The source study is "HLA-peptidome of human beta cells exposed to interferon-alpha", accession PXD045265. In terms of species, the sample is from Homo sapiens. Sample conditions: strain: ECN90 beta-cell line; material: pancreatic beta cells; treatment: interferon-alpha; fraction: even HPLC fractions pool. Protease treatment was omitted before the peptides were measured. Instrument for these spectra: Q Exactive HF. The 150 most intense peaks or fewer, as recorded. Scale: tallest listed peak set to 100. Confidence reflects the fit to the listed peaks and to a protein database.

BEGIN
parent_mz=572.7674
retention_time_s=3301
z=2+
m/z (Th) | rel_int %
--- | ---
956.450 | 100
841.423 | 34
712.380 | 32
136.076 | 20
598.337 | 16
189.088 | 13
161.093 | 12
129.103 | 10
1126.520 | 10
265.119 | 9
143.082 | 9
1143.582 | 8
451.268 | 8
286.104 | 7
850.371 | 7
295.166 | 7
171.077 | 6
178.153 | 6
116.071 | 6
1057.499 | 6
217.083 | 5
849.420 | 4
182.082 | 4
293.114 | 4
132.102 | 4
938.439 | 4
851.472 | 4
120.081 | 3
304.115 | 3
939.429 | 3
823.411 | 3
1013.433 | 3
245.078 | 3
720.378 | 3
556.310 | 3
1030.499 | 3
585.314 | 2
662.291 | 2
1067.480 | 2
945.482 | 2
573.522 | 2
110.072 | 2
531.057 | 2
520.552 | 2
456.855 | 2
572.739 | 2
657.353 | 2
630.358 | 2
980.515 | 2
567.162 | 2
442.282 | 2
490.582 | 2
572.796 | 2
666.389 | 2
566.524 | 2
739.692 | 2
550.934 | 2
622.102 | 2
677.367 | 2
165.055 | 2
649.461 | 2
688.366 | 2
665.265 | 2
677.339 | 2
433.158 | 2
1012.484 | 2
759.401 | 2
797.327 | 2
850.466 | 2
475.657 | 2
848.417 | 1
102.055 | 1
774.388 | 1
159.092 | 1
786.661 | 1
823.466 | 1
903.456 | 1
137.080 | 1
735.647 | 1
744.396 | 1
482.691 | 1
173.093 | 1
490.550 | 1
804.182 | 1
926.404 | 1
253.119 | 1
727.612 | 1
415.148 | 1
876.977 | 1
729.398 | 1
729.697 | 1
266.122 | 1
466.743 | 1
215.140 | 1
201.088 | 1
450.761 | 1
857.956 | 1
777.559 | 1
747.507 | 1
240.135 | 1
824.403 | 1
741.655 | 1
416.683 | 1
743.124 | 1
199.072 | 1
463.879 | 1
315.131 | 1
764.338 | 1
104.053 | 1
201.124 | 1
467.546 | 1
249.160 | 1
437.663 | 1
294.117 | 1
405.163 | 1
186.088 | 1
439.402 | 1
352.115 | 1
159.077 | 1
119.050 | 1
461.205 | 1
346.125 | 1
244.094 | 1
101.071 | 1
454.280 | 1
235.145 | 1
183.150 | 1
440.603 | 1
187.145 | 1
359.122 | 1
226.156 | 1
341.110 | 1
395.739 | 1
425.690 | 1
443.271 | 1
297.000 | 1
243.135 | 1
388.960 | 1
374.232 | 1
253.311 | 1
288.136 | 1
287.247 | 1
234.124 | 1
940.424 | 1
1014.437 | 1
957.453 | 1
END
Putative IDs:
#1 STDENFRYL, almost certain, 99%
Modified residues: none
Mass error: +0.5 ppm
Share of listed intensity explained: 61%
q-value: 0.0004
Taxon: Homo sapiens
Observed mass: 1143.520 Da
Explained peaks:
ion	m/z
y1 +L	132.10
y2 +Y	295.17
y3 +R	451.27
y4 +F	598.34
y5 +N	712.38
y6 +E	841.42
y7 +D	956.45
y8 +T	1057.50
b2 +ST	189.09
b3 +D	304.12
b4 +E	433.16
b7 +NFR	850.37
b7++	425.69
b8 +Y	1013.43
y6-H2O	823.41
y6-NH3	824.40
y7-H2O	938.44
y7-NH3	939.43
b2-H2O	171.08
b3-H2O	286.10
b4-H2O	415.15
b7-H2O++	416.68
a2	161.09
a4	405.16
int. TD-H2O	199.07
int. TD	217.08
int. EN	244.09
int. DE	245.08
int. DEN-H2O	341.11
int. TDE	346.13
int. DEN	359.12
Imm-E	102.06
Imm-F	120.08
Imm-Y	136.08
Imm-Y M+1	137.08
y7 M+1	957.45
b8 M+1	1014.44